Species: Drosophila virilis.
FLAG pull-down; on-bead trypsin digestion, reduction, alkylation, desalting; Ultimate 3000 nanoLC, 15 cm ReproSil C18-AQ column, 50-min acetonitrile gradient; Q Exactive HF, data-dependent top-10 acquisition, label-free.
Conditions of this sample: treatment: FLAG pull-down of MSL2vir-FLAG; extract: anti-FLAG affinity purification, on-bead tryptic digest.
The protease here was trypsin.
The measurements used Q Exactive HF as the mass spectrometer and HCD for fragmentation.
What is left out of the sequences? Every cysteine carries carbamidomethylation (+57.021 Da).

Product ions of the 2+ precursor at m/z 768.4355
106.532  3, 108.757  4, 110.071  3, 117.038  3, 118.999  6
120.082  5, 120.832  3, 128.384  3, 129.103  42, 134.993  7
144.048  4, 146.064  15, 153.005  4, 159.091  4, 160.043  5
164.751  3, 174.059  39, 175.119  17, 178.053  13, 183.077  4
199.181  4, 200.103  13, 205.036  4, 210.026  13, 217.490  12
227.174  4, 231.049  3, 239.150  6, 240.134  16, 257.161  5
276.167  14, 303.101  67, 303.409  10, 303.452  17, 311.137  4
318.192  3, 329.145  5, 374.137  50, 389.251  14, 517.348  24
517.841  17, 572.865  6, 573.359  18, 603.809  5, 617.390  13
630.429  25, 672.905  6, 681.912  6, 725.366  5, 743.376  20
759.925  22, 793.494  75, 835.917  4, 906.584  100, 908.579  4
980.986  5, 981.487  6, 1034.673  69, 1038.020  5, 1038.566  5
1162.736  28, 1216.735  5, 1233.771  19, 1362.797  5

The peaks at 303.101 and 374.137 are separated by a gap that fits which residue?
The residue matching the gap of 71.036 is alanine (A), residue mass 71.037.

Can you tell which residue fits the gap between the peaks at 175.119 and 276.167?
gap=101.048; residue=threonine (T); residue mass=101.048

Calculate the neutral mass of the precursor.
Taking the proton mass 1.00728 off the m/z and then multiplying by 2 gives 1534.856 Da.

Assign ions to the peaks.
a1 146.064 | b1 174.059 | y1 175.119 | internal AQ 200.103 | internal QK 257.161 | y2 276.167 | b2 303.101 | internal EAQ-H2O 311.137 | internal EAQ 329.145 | b3 374.137 | y3 389.251 | y4 517.348 | y8++ 517.841 | y9-H2O++ 572.865 | y9-NH3++ 573.359 | y10++ 617.390 | y5 630.429 | y11-H2O++ 672.905 | y11++ 681.912 | b6-H2O 725.366 | b6 743.376 | prec-NH3++ 759.925 | y6 793.494 | y7 906.584 | y8 1034.673 | y9 1162.736 | y10-NH3 1216.735 | y10 1233.771

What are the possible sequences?
(+42.01)-MEAQKLYIKITR (prob. 99%)

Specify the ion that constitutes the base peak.
The peak at m/z 906.584 belongs to y7, i.e. the last 7 residues (LYIKITR), charge 1+.

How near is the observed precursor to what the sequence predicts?
With a calculated m/z of 768.4343, the error comes to +1.5 ppm.